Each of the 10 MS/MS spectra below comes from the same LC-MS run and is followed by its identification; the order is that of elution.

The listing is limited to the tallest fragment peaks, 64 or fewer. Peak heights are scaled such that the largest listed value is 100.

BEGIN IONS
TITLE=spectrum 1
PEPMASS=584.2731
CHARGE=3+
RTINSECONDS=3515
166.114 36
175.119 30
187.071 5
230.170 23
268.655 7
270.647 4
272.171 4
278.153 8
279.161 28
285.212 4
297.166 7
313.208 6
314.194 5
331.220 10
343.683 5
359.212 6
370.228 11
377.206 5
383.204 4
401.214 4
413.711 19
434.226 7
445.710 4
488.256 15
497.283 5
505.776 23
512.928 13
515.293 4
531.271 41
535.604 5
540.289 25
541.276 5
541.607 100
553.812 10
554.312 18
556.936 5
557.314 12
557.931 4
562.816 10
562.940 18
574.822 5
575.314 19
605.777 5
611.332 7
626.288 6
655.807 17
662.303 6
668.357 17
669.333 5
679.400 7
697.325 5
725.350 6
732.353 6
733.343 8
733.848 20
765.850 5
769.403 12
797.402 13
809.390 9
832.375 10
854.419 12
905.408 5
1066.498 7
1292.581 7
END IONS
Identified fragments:
* 166.114 = y2^2+
* 175.119 = y1
* 230.170 = intact tag
* 270.647 = y4-NH3^2+
* 279.161 = y4^2+
* 313.208 = y2-H2O
* 314.194 = y2-NH3
* 331.220 = y2
* 343.683 = y5^2+
* 370.228 = b2-CH4SO
* 377.206 = b1
* 383.204 = int PER
* 413.711 = y7-CH4SO^2+
* 434.226 = b2
* 445.710 = y7^2+
* 540.289 = y4-NH3
* 554.312 = b4-CH4SO
* 557.314 = y4
* 562.940 = p-CH4SO^3+
* 611.332 = b5-CH4SO
* 668.357 = b6-CH4SO
* 669.333 = y5-NH3
* 732.353 = b6
* 797.402 = b7-CH4SO
* 854.419 = b8-CH4SO
What it could be:
1) [TMT6plex]-M[Oxidation]GPSGGEGM[Oxidation]EPERR, 0.99
Chemical formula: C66[13C]4H116N21[15N]O26S2
Theoretical neutral mass: 1749.7977 Da
Bonds covered: 8 of 13
Protein: LIM and SH3 domain protein 1 (LASP1, Q14847)
Order not shown by the fragments: P3-G6, G8-M9, P11-E12

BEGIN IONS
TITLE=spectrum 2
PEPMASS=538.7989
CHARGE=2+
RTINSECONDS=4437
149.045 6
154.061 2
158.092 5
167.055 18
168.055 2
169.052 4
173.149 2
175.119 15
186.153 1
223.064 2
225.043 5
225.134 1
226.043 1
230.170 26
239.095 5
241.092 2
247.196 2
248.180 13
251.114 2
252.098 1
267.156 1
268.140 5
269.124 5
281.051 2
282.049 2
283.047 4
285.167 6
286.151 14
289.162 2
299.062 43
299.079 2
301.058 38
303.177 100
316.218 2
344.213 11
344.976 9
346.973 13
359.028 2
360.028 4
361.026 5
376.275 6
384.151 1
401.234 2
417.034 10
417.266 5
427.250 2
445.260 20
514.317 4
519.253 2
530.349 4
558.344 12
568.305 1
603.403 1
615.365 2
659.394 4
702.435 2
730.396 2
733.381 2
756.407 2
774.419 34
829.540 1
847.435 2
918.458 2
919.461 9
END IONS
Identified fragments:
* 158.092 = y1-NH3
* 175.119 = y1
* 230.170 = intact tag
* 285.167 = y2-H2O
* 286.151 = y2-NH3
* 303.177 = y2
* 316.218 = a1
* 344.213 = b1
* 417.266 = a2
* 427.250 = b2-H2O
* 445.260 = b2
* 519.253 = y4
* 530.349 = a3
* 558.344 = b3
* 659.394 = b4
* 733.381 = y6
* 756.407 = b5-H2O
* 774.419 = b5
What it could be:
1) [TMT6plex]-NTLTDQR, 0.99
Chemical formula: C41[13C]4H78N13[15N]O16
Theoretical neutral mass: 1075.5825 Da
Bonds covered: 6 of 6
Protein: 52 kDa repressor of the inhibitor of the protein kinase (THAP12, O43422)
Order not shown by the fragments: none

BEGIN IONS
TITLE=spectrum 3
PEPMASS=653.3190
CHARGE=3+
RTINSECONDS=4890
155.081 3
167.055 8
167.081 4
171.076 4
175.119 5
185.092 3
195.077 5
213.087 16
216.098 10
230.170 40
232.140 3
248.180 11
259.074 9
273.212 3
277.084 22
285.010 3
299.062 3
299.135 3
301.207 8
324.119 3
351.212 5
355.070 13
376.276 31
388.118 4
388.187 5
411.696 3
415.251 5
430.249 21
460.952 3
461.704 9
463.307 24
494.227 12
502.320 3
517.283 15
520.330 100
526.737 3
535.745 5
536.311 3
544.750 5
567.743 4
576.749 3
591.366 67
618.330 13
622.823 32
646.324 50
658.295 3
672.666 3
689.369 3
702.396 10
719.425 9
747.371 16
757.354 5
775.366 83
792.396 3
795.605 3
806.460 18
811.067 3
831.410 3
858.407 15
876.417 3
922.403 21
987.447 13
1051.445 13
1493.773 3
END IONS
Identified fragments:
* 216.098 = int SQ
* 230.170 = intact tag
* 259.074 = int EM[Oxidation]-H2O
* 273.212 = a1
* 277.084 = int EM[Oxidation]
* 301.207 = b1
* 351.212 = y5-H2O^2+
* 376.276 = y1
* 430.249 = b2
* 463.307 = y2
* 502.320 = y3-H2O
* 517.283 = b3
* 520.330 = y3
* 591.366 = y4
* 618.330 = a4
* 646.324 = b4
* 702.396 = y5-NH3
* 719.425 = y5
* 747.371 = a5
* 757.354 = b5-H2O
* 775.366 = b5
* 806.460 = y6
* 858.407 = b6-CH4SO
* 922.403 = b6
* 987.447 = b7-CH4SO
* 1051.445 = b7
What it could be:
1) [TMT6plex]-AESEEM[Oxidation]ETSQAGSK[TMT6plex], 0.99
Chemical formula: C73[13C]8H134N18[15N]2O33S
Theoretical neutral mass: 1956.9352 Da
Bonds covered: 13 of 13
Protein: Heat shock 70 kDa protein 4 (HSPA4, P34932)
Order not shown by the fragments: none

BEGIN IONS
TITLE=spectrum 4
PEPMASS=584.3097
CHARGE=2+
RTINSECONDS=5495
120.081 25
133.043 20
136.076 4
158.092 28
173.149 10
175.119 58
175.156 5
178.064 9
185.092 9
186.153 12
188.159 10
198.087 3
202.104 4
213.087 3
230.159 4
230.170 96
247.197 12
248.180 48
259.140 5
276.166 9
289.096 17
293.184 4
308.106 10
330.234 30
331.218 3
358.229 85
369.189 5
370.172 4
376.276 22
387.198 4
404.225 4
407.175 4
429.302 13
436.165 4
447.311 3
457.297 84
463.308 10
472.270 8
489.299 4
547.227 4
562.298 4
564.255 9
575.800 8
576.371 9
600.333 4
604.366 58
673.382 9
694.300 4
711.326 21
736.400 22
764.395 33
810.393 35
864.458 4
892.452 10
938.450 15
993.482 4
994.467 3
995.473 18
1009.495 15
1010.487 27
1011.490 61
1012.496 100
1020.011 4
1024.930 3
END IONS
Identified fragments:
* 120.081 = imm F
* 133.043 = imm C(cam)
* 158.092 = y1-NH3
* 175.119 = y1
* 230.170 = intact tag
* 259.140 = y2-NH3
* 276.166 = y2
* 289.096 = int C[Carbamidomethyl]Q
* 308.106 = int FC[Carbamidomethyl]
* 330.234 = a1
* 358.229 = b1
* 387.198 = y3-NH3
* 404.225 = y3
* 407.175 = int VFC[Carbamidomethyl]
* 429.302 = a2
* 436.165 = int FC[Carbamidomethyl]Q
* 457.297 = b2
* 547.227 = y4-NH3
* 564.255 = y4
* 575.800 = p-NH3^2+
* 576.371 = a3
* 604.366 = b3
* 694.300 = y5-NH3
* 711.326 = y5
* 736.400 = a4
* 764.395 = b4
* 810.393 = y6
* 864.458 = a5
* 892.452 = b5
What it could be:
1) [TMT6plex]-QVFC[Carbamidomethyl]QTR, 0.99
Chemical formula: C47[13C]4H83N14[15N]O14S
Theoretical neutral mass: 1166.6069 Da
Bonds covered: 6 of 6
Protein: ADAMTS-like protein 1 (ADAMTSL1, Q8N6G6)
Order not shown by the fragments: none

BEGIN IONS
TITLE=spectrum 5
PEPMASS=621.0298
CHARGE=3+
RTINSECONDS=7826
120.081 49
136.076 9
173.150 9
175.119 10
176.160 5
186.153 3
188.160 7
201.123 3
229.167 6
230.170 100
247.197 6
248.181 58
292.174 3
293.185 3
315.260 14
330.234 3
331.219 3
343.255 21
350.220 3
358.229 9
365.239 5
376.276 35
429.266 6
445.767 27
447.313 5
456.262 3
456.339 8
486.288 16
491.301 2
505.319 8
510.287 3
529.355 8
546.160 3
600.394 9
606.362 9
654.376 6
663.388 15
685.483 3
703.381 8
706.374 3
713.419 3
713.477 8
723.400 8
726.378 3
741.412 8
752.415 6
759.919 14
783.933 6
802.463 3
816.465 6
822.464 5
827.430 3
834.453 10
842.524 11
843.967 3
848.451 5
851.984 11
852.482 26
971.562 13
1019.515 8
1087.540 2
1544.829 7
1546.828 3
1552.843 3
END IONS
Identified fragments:
* 230.170 = intact tag
* 315.260 = a1
* 343.255 = b1
* 376.276 = y1
* 445.767 = y6^2+
* 456.339 = b2
* 505.319 = y2
* 510.287 = y7^2+
* 600.394 = b4
* 606.362 = y3
* 663.388 = y4
* 685.483 = a5
* 703.381 = y11^2+
* 713.477 = b5
* 759.919 = y12^2+
* 802.463 = y5-NH3
* 842.524 = b6
* 971.562 = b7
What it could be:
1) [TMT6plex]-LLGSLEEARGTEK[TMT6plex], 0.99
Chemical formula: C75[13C]8H143N19[15N]2O26
Theoretical neutral mass: 1860.0722 Da
Bonds covered: 10 of 12
Protein: Rootletin (CROCC, Q5TZA2)
Order not shown by the fragments: G3-S4, A8-R9

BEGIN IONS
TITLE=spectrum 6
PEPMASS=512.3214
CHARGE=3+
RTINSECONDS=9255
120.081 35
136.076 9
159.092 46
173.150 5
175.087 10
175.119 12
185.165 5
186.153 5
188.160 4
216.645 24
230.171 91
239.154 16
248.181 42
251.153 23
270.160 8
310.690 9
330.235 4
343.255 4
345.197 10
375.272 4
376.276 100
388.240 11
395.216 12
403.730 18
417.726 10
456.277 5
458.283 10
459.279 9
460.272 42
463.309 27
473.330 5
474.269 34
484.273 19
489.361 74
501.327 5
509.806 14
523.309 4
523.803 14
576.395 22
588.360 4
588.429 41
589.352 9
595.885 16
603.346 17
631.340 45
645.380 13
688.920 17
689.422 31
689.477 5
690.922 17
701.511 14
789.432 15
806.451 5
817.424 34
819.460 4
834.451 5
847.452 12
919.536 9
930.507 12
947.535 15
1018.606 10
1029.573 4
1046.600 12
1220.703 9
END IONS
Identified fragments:
* 120.081 = imm F
* 159.092 = imm W
* 230.171 = intact tag
* 251.153 = b2^2+
* 345.197 = b1
* 376.276 = y1
* 417.726 = b4^2+
* 474.269 = b5^2+
* 484.273 = b2-NH3
* 489.361 = y2
* 523.803 = b6^2+
* 588.429 = y3
* 595.885 = y7^2+
* 631.340 = b3-NH3
* 701.511 = y4
* 806.451 = a4
* 817.424 = b4-NH3
* 834.451 = b4
* 919.536 = a5
* 930.507 = b5-NH3
* 947.535 = b5
* 1018.606 = a6
* 1029.573 = b6-NH3
* 1046.600 = b6
What it could be:
1) [TMT6plex]-DRFWLVIK[TMT6plex], 0.99
Chemical formula: C69[13C]8H121N15[15N]2O15
Theoretical neutral mass: 1533.9437 Da
Bonds covered: 6 of 7
Protein: Mitochondrial amidoxime reducing component 2 (MTARC2, Q969Z3)
Order not shown by the fragments: F3-W4

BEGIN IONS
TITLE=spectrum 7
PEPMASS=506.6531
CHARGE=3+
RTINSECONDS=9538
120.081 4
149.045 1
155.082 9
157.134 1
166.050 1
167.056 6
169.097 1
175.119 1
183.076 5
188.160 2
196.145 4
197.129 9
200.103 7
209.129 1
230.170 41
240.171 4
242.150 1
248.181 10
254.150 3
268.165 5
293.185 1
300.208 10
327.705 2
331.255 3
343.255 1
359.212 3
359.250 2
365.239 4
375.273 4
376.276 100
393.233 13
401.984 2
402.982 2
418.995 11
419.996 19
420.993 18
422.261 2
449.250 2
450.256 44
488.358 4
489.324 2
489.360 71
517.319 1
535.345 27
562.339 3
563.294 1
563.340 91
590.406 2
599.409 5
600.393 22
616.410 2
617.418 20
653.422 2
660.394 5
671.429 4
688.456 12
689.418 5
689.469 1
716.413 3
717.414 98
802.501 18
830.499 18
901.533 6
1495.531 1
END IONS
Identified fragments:
* 155.082 = int PG
* 200.103 = int AQ
* 230.170 = intact tag
* 242.150 = int QL
* 268.165 = int GLP
* 359.250 = y1-NH3
* 365.239 = a1
* 376.276 = y1
* 393.233 = b1
* 422.261 = a2
* 450.256 = b2
* 489.360 = y2
* 535.345 = a3
* 563.340 = b3
* 599.409 = y3-H2O
* 600.393 = y3-NH3
* 617.418 = y3
* 660.394 = b4
* 671.429 = y4-NH3
* 688.456 = y4
* 689.418 = a5
* 717.414 = b5
* 802.501 = a6
* 830.499 = b6
* 901.533 = b7
What it could be:
1) [TMT6plex]-YGLPGLAQLK[TMT6plex], 0.99
Chemical formula: C66[13C]8H122N14[15N]2O17
Theoretical neutral mass: 1516.9383 Da
Bonds covered: 9 of 9
Protein: Endonuclease G, mitochondrial (ENDOG, Q14249)
Order not shown by the fragments: none

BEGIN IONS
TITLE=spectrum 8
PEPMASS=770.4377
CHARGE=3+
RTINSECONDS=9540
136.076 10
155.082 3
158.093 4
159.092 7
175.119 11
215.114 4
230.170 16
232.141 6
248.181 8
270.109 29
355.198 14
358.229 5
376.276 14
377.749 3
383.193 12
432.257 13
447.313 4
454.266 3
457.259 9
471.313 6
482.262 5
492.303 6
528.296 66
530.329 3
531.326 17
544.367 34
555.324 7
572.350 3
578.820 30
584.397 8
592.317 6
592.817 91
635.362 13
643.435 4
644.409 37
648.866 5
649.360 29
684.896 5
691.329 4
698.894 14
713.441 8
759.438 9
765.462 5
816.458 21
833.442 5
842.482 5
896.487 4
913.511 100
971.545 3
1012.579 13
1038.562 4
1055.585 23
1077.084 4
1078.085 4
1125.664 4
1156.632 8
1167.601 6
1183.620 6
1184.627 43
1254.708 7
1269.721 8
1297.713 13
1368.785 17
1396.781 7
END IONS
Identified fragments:
* 155.082 = int PG
* 158.093 = y1-NH3
* 159.092 = imm W
* 175.119 = y1
* 215.114 = y2-NH3
* 230.170 = intact tag
* 232.141 = y2
* 270.109 = int PGD
* 383.193 = int PGDI
* 432.257 = y4
* 457.259 = y9^2+
* 482.262 = int PGDIV
* 528.296 = b7^2+
* 531.326 = y5
* 555.324 = b2-NH3
* 572.350 = b2
* 592.817 = b8^2+
* 644.409 = y6
* 649.360 = b9^2+
* 698.894 = b10^2+
* 759.438 = y7
* 765.462 = b4-NH3
* 816.458 = y8
* 833.442 = b13^2+
* 896.487 = y9-NH3
* 913.511 = y9
* 1012.579 = y10
* 1038.562 = b7-NH3
* 1055.585 = b7
* 1125.664 = y11
* 1156.632 = a8
* 1167.601 = b8-NH3
* 1184.627 = b8
* 1254.708 = y12
* 1269.721 = a9
* 1297.713 = b9
* 1368.785 = a10
* 1396.781 = b10
What it could be:
1) [TMT6plex]-WRPIASDEIVPGDIVSIGR, 0.90
Chemical formula: C101[13C]4H170N27[15N]O30
Theoretical neutral mass: 2308.2742 Da
Bonds covered: 12 of 18
Protein: Endoplasmic reticulum transmembrane helix translocase (ATP13A1, Q9HD20)
Order not shown by the fragments: W1-R2, P3-D7, S16-I17
Another precursor seems to contribute: [TMT6plex]-QIIEEQSGSYIWVPAK[TMT6plex] (3+), giving y1 376.276, y2 447.313, b2 471.313, y3 544.367, b3 584.397, y4 643.435, b4 713.441, b5 842.482

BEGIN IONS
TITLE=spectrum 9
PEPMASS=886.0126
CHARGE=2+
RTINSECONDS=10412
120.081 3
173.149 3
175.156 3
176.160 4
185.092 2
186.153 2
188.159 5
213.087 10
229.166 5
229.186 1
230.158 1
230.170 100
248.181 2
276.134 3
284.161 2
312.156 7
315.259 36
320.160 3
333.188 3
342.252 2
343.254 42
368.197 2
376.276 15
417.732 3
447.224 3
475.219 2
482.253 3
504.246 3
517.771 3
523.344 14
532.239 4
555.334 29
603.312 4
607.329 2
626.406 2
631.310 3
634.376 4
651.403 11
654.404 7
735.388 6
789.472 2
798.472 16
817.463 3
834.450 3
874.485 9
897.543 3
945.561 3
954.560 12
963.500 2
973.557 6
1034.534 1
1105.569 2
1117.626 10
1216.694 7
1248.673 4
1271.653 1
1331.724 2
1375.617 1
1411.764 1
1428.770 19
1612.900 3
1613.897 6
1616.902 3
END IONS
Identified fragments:
* 120.081 = imm F
* 185.092 = int PD-CO
* 213.087 = int PD
* 230.170 = intact tag
* 276.134 = int FQ
* 312.156 = int PDV
* 315.259 = a1
* 320.160 = int VYG
* 343.254 = b1
* 376.276 = y1
* 475.219 = int PDVY
* 523.344 = y2
* 532.239 = int PDVYG
* 555.334 = b3
* 626.406 = a4
* 631.310 = int PDVYGV
* 634.376 = y3-NH3
* 651.403 = y3
* 654.404 = b4
* 789.472 = a5
* 798.472 = y4
* 817.463 = b5
* 874.485 = b6
* 897.543 = y5
* 945.561 = a7
* 954.560 = y6
* 973.557 = b7
* 1117.626 = y7
* 1216.694 = y8
* 1248.673 = b9
* 1331.724 = y9
* 1428.770 = y10
What it could be:
1) [TMT6plex]-LPDVYGVFQFK[TMT6plex], 0.99
Chemical formula: C81[13C]8H133N15[15N]2O20
Theoretical neutral mass: 1770.0122 Da
Bonds covered: 10 of 10
Protein: Dolichyl-diphosphooligosaccharide--protein glycosyltransferase 48 kDa subunit (DDOST, P39656)
Order not shown by the fragments: none
Another precursor seems to contribute: [TMT6plex]-FTEQVEAAVEALSSDPAQPM[Oxidation]DENEFIDASR (4+), giving y3 333.188, b3 607.329, b4 735.388, b6 963.500, b7 1034.534, b8 1105.569

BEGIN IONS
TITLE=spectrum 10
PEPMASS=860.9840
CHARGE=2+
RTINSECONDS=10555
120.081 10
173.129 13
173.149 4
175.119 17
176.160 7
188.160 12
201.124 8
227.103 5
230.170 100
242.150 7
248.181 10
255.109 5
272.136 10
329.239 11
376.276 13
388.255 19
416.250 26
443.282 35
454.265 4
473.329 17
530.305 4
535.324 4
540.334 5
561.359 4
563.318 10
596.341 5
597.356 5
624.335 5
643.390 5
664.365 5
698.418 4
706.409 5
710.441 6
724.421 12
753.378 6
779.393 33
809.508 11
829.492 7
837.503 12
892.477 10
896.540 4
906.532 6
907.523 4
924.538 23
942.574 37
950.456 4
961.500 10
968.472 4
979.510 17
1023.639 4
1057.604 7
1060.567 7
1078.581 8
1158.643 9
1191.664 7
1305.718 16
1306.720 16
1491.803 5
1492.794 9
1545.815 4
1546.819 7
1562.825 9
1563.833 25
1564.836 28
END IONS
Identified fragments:
* 120.081 = imm F
* 175.119 = y1
* 230.170 = intact tag
* 272.136 = y2-NH3
* 388.255 = a1
* 416.250 = b1
* 530.305 = y4
* 535.324 = a2
* 563.318 = b2
* 643.390 = y5
* 664.365 = b3
* 779.393 = b4
* 829.492 = y7
* 892.477 = b5
* 942.574 = y8
* 961.500 = b6-H2O
* 979.510 = b6
* 1057.604 = y9
* 1060.567 = b7-H2O
* 1078.581 = b7
* 1158.643 = y10
* 1191.664 = b8
* 1305.718 = y11
* 1306.720 = y11 M+1
What it could be:
1) [TMT6plex]-WFTDLSVLQLNR, 0.99
Chemical formula: C77[13C]4H126N19[15N]O21
Theoretical neutral mass: 1719.9511 Da
Bonds covered: 9 of 11
Protein: Dedicator of cytokinesis protein 7 (DOCK7, Q96N67)
Order not shown by the fragments: Q9-N11

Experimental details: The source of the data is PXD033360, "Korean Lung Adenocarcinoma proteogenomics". The sample was obtained from Homo sapiens. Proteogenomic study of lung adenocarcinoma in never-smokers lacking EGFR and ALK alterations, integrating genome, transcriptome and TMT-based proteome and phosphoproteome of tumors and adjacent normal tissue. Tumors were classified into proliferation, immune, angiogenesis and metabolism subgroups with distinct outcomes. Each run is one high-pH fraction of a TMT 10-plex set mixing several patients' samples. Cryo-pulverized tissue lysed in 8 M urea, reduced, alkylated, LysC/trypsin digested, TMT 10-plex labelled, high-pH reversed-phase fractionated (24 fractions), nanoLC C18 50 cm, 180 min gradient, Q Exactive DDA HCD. Recorded for this sample: material: lung tissue; clinical group: never-smoker lung adenocarcinoma without EGFR or ALK alteration; extract: tryptic peptides, high-pH reversed-phase fraction, global proteome; fraction: 2. Digest: trypsin. Instrument and fragmentation method: Q Exactive, HCD.